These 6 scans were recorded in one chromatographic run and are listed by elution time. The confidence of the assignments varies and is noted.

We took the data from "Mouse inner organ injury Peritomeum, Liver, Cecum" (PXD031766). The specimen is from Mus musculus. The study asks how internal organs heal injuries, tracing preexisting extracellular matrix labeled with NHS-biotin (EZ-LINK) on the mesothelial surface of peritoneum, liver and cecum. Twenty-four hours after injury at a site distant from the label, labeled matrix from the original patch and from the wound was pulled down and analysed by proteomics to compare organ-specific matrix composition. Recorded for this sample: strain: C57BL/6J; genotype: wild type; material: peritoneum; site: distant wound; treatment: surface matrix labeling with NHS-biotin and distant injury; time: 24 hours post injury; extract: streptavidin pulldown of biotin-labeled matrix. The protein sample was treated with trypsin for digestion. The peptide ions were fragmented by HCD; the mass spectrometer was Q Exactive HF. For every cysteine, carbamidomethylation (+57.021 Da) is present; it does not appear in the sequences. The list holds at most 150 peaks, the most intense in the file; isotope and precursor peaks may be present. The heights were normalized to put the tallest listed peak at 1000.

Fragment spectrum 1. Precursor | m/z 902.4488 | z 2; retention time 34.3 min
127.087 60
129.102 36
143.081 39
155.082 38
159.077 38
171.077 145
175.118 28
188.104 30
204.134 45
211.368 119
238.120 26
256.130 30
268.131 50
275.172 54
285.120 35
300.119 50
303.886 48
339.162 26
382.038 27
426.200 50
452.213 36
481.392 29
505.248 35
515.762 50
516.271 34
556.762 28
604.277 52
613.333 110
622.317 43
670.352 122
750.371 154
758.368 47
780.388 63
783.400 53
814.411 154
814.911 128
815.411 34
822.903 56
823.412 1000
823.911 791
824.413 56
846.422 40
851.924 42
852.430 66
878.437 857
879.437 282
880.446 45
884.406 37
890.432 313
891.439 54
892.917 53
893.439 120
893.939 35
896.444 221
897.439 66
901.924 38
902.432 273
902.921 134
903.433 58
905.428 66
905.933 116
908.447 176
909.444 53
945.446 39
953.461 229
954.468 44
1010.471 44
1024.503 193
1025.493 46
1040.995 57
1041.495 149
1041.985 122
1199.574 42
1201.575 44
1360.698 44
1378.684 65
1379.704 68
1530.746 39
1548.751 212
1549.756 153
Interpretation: TGPP[+15.9949]GPSGIAGP[+15.9949]P[+15.9949]GPP[+15.9949]GAAGK
Reliability: leaning, 70%
Also possible: none
Neutral mass: 1802.883 Da
Fragment assignments: 823.412 -> y19++, 823.911 -> y19++ isotope, 890.432 -> b11-H2O, 953.461 -> y11, 896.444 -> y10, 1548.751 -> y18, 1024.503 -> y12, 908.447 -> b11, 814.411 -> y19-H2O++, 1549.756 -> y18 isotope, 171.077 -> internal P[+15.9949]G, 814.911 -> y19-H2O++ isotope, 670.352 -> y8, 893.439 -> precursor-H2O++, 613.333 -> y7, 852.430 -> y20++ isotope, 1378.684 -> y16, 780.388 -> b9, 127.087 -> internal GP-CO, 824.413 -> y19++ 2nd isotope, 275.172 -> y3, 891.439 -> b11-H2O isotope, 909.444 -> b11 isotope, 783.400 -> y9, 426.200 -> b5, 268.131 -> internal GPP[+15.9949], 880.446 -> a11, 204.134 -> y2, 954.468 -> y11 isotope, 1360.698 -> y16-H2O, 851.924 -> y20++, 1530.746 -> y18-H2O, 143.081 -> internal AA, 159.077 -> b2, 155.082 -> internal GP, 129.102 -> y1-H2O, 452.213 -> internal PP[+15.9949]GPS, 893.939 -> precursor-H2O++ isotope, 505.248 -> b6-H2O, 516.271 -> y6, 815.411 -> y19-H2O++ 2nd isotope, 256.130 -> b3, 238.120 -> b3-H2O

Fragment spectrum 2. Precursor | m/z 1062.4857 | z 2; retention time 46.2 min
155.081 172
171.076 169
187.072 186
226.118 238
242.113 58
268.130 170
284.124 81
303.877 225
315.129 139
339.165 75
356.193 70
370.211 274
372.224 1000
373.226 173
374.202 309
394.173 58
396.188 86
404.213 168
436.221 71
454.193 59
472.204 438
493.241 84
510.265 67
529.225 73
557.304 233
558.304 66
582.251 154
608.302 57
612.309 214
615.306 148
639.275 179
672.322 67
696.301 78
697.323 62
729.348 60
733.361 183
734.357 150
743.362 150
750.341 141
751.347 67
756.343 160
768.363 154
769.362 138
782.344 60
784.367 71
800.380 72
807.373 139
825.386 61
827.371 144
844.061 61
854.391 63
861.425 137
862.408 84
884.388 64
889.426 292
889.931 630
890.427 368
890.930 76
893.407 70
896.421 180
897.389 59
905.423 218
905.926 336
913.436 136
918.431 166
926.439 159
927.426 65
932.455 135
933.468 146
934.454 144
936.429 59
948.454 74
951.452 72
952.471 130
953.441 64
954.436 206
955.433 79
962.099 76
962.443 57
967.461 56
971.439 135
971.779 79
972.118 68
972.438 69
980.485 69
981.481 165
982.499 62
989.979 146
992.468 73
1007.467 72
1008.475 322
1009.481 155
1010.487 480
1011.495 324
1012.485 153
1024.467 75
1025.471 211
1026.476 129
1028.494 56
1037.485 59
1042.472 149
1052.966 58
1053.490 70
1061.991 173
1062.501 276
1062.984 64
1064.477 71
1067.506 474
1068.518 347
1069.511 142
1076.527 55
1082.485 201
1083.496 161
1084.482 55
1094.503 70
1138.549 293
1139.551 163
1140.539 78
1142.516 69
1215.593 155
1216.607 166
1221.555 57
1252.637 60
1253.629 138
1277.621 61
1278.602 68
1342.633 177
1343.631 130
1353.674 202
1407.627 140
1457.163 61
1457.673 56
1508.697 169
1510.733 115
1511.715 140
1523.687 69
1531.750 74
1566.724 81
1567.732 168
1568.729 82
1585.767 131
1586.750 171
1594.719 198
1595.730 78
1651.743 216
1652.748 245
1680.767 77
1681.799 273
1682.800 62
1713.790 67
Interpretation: GEAGP[+15.9949]P[+15.9949]GP[+15.9949]AGFAGPP[+15.9949]GADGQPGAK
Reliability: leaning, 65%
Also possible: none
Neutral mass: 2122.957 Da
Fragment assignments: 372.224 -> y4, 1010.487 -> y11, 1067.506 -> y12, 1068.518 -> y12 isotope, 905.926 -> y20++ isotope, 1011.495 -> y11 isotope, 1138.549 -> y13, 226.118 -> internal AGP, 557.304 -> y6, 905.423 -> y20++, 1025.471 -> y23-NH3++, 187.072 -> b2, 896.421 -> y10-NH3, 1342.633 -> y15, 373.226 -> y4 isotope, 268.130 -> internal GPP[+15.9949], 1508.697 -> y17-H2O, 1139.551 -> y13 isotope, 743.362 -> y8, 315.129 -> b4, 913.436 -> y10, 1343.631 -> y15 isotope, 284.124 -> internal GP[+15.9949]P[+15.9949], 1566.724 -> y18-NH3, 339.165 -> internal AGPP[+15.9949], 992.468 -> y11-H2O, 800.380 -> y9, 1053.490 -> precursor-H2O++, 672.322 -> y7, 558.304 -> y6 isotope, 454.193 -> internal PP[+15.9949]GAD, 242.113 -> internal AGP[+15.9949]

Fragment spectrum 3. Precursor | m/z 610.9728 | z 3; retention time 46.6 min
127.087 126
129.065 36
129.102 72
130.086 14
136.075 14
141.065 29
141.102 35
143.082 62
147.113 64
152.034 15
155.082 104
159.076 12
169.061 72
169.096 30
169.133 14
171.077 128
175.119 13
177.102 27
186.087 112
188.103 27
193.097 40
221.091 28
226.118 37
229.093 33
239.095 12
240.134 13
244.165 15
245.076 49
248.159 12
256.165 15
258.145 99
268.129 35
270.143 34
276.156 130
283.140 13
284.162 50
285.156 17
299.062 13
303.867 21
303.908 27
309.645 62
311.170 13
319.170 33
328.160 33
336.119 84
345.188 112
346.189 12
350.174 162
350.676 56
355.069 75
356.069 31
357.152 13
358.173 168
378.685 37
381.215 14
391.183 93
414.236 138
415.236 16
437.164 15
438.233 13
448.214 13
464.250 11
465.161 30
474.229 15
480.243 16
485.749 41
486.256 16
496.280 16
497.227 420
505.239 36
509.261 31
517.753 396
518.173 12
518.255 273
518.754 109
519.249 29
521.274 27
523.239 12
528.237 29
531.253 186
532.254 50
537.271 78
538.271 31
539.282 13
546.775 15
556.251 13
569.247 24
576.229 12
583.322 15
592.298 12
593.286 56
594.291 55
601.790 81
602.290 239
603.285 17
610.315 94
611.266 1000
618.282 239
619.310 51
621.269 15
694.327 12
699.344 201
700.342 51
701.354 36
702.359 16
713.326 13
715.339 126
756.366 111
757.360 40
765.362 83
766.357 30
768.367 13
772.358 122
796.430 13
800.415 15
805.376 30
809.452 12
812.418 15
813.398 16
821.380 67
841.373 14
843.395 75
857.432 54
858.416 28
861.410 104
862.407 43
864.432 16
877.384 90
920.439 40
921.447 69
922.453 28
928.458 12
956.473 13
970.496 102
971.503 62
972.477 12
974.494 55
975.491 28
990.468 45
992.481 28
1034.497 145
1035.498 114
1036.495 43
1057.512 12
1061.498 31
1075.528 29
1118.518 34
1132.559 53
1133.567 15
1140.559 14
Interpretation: GPP[+15.9949]GP[+15.9949]VGPP[+15.9949]GLTGPAGEP[+15.9949]GR
Reliability: tentative, 50%
Also possible: GP[+15.9949]P[+15.9949]GPVGPP[+15.9949]GLTGPAGEP[+15.9949]GR - doubtful, 10%
The doubt is over which residue is modified.
Neutral mass: 1829.897 Da
Fragment assignments (best match): 602.290 -> y6, 699.344 -> y7, 531.253 -> y5, 350.174 -> y7++, 127.087 -> a2, 345.188 -> y3, 756.366 -> y8, 155.082 -> b2, 861.410 -> b10, 970.496 -> y10, 537.271 -> b6, 843.395 -> b10-H2O, 971.503 -> y10 isotope, 350.676 -> y7++ isotope, 974.494 -> b11, 1132.559 -> b13, 700.342 -> y7 isotope, 619.310 -> y13++, 532.254 -> y5 isotope, 284.162 -> internal P[+15.9949]GL, 862.407 -> b10 isotope, 485.749 -> y10++, 226.118 -> internal GPA, 378.685 -> y8++, 268.129 -> b3, 270.143 -> internal GP[+15.9949]V, 328.160 -> y3-NH3, 538.271 -> b6 isotope, 519.249 -> b6-H2O, 1075.528 -> b12, 975.491 -> b11 isotope, 480.243 -> internal PP[+15.9949]GP[+15.9949]V, 486.256 -> y10++ isotope, 474.229 -> y4, 1133.567 -> b13 isotope, 1140.559 -> y12, 381.215 -> internal PP[+15.9949]GL, 240.134 -> a3, 175.119 -> y1, 539.282 -> internal PP[+15.9949]GLTG, 283.140 -> internal GPAG, 956.473 -> b11-H2O, 346.189 -> y3 isotope

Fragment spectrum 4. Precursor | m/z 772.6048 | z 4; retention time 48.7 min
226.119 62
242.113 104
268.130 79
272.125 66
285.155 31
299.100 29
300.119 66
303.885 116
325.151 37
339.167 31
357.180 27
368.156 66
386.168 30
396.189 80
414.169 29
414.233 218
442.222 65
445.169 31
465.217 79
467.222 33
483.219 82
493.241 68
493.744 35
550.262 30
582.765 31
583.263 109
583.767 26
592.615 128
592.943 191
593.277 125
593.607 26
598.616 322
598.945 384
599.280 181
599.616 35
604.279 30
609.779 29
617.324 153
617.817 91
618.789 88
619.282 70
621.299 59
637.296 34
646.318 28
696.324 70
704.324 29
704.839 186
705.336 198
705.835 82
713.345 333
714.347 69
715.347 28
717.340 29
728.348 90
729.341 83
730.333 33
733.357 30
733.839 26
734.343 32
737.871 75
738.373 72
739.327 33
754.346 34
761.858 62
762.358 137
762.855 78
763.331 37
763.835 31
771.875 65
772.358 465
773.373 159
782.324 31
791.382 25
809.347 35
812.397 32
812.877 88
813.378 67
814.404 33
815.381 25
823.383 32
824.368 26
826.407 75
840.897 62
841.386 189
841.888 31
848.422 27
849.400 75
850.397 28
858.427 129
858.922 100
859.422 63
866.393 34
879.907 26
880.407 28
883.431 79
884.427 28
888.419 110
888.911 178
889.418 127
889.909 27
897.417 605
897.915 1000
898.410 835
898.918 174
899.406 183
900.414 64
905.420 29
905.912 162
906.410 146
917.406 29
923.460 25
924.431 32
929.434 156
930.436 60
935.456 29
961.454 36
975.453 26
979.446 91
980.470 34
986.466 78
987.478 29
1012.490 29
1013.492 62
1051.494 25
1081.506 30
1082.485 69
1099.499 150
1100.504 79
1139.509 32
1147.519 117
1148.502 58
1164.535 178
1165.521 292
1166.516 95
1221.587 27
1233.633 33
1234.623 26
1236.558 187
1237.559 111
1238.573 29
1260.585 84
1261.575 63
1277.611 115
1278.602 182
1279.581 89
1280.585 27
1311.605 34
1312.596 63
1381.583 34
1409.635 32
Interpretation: no confident match
Neutral mass: 3086.390 Da

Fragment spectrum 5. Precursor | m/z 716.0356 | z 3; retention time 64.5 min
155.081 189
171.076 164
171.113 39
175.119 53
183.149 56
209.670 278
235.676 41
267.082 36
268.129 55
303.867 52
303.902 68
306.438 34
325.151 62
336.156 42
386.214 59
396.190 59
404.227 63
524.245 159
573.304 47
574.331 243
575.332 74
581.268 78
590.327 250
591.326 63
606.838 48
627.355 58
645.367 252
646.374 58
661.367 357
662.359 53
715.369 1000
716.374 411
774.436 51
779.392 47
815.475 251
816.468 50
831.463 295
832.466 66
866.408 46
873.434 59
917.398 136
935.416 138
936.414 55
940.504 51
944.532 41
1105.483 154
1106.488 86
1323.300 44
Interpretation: GPP[+15.9949]GAQGPP[+15.9949]GSP[+15.9949]GP[+15.9949]LGIAGLTGAR
Reliability: tentative, 55%
Also possible: GPP[+15.9949]GAQGP[+15.9949]P[+15.9949]GSP[+15.9949]GPLGIAGLTGAR - doubtful, 5%
The doubt is over which residue is modified.
Neutral mass: 2145.085 Da
Fragment assignments (best match): 645.367 -> y7, 815.475 -> y9, 574.331 -> y6, 155.081 -> b2, 171.076 -> internal P[+15.9949]G, 524.245 -> b6, 1105.483 -> b13, 935.416 -> b11, 1106.488 -> b13 isotope, 581.268 -> b7, 575.332 -> y6 isotope, 404.227 -> y4, 325.151 -> b4, 396.190 -> b5, 386.214 -> y4-H2O, 646.374 -> y7 isotope, 627.355 -> y7-H2O, 268.129 -> b3, 936.414 -> b11 isotope, 175.119 -> y1, 171.113 -> internal LG

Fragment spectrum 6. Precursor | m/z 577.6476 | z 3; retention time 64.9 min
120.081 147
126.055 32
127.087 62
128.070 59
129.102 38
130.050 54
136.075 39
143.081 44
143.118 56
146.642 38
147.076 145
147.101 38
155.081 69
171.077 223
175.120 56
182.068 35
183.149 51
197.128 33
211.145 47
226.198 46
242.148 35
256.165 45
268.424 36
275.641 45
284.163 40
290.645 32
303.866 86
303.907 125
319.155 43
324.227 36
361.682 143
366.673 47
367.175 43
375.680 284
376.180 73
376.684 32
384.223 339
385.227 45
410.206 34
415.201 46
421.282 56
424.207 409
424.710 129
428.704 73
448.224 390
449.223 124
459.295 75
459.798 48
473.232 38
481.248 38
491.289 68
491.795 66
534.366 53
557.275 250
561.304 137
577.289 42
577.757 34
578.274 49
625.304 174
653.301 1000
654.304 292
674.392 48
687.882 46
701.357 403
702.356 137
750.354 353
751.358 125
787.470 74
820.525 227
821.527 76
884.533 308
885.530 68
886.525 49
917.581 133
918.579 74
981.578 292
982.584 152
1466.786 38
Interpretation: GDRGPP[+15.9949]GPPPLILP[+15.9949]GMK
Reliability: tentative, 60%
Also possible: GDRGPP[+15.9949]GPPPLILPGM[+15.9949]K - doubtful, 10%
The doubt is over which residue is modified.
Neutral mass: 1729.921 Da
Fragment assignments (best match): 653.301 -> b7, 424.207 -> b9++, 448.224 -> y4, 750.354 -> b8, 884.533 -> y8, 654.304 -> b7 isotope, 981.578 -> y9, 375.680 -> b8++, 171.077 -> internal P[+15.9949]G, 625.304 -> a7, 982.584 -> y9 isotope, 561.304 -> y5, 424.710 -> b9++ isotope, 751.358 -> b8 isotope, 787.470 -> y7, 376.180 -> b8++ isotope, 155.081 -> internal GP, 885.530 -> y8 isotope, 491.289 -> y9++, 491.795 -> y9++ isotope, 127.087 -> internal GP-CO, 421.282 -> internal PPLI, 534.366 -> internal PPLIL, 183.149 -> internal PL-CO, 674.392 -> y6, 366.673 -> b8-H2O++, 211.145 -> internal PL, 415.201 -> b9-H2O++, 143.081 -> internal P[+15.9949]G-CO, 367.175 -> b8-H2O++ isotope, 284.163 -> internal LP[+15.9949]G, 129.102 -> y1-H2O, 324.227 -> internal PLI, 376.684 -> b8++ 2nd isotope